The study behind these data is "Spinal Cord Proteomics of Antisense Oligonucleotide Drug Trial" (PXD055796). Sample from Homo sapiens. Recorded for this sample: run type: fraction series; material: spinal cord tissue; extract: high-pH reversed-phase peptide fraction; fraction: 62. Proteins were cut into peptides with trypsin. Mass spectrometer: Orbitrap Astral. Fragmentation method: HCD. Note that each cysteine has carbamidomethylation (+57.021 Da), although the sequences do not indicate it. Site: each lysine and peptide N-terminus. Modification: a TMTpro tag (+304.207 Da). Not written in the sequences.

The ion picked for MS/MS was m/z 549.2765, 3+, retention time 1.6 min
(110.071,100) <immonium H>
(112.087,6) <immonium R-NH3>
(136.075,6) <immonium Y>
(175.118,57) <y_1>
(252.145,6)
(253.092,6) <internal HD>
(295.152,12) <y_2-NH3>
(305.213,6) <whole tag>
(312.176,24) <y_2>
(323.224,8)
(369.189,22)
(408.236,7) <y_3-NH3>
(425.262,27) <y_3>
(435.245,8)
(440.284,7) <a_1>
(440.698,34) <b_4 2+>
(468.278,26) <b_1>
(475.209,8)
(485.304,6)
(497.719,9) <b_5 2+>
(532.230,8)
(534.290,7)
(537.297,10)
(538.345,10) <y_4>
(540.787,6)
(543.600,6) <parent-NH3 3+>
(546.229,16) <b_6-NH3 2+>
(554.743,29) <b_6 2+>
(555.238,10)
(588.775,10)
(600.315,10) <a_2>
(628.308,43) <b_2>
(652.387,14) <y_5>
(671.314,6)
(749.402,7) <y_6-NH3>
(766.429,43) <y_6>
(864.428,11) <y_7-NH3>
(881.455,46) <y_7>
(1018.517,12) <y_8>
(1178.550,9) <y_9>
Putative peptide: YCHDNNIIHR
Certainty: 0.99
Other contenders: none in contention
Modifications: only the fixed ones; Theoretical neutral mass: 1644.8115 Da; Mass error: -2.4 ppm; Intensity explained: 84%; From protein: Peripheral plasma membrane protein CASK (CASK, O14936); Precursor neutral mass: 1644.808 Da; Order not fixed by the main ion series: none